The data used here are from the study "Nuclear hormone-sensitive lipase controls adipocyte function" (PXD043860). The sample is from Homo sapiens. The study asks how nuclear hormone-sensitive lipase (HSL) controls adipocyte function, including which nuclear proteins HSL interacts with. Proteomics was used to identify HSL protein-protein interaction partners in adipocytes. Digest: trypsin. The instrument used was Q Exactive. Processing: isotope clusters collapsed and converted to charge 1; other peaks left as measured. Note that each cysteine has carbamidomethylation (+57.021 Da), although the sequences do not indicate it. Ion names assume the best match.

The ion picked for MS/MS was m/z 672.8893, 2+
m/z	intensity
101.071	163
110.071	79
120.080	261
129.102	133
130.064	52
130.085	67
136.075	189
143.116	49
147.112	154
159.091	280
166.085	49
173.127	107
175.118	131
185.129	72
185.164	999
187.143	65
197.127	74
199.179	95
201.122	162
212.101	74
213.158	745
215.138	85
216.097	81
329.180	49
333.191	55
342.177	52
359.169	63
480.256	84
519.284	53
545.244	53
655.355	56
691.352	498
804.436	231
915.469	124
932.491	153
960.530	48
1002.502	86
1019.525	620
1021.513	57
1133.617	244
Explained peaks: 147.112 y1 +K, 333.191 y2 +W, 480.256 y3 +F, 691.352 y5 +PN, 804.436 y6 +L, 932.491 y7 +Q, 1019.525 y8 +S, 213.158 b2 +LV, 129.102 y1-H2O, 130.085 y1-NH3, 915.469 y7-NH3, 1002.502 y8-NH3, 185.164 a2, 173.127 internal LS-CO, 201.122 internal LS, 212.101 internal PN, 216.097 internal SQ, 329.180 internal LSQ, 359.169 internal PNF, 545.244 internal PNFW, 101.071 imm. Q, 120.080 imm. F, 159.091 imm. W
Candidate peptides:
* LVLSQLPNFWK [almost certain, 99%]
Modifications: none
Formula: C66H101N15O15
Error: +2.9 ppm
Explained intensity: 78%
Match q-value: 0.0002
From protein: Exocyst complex component 2 (EXOC2, Q96KP1)
Protein's organism: Homo sapiens
Neutral mass: 1343.764 Da
Stretches of unproven order: L1-V2, P7-N8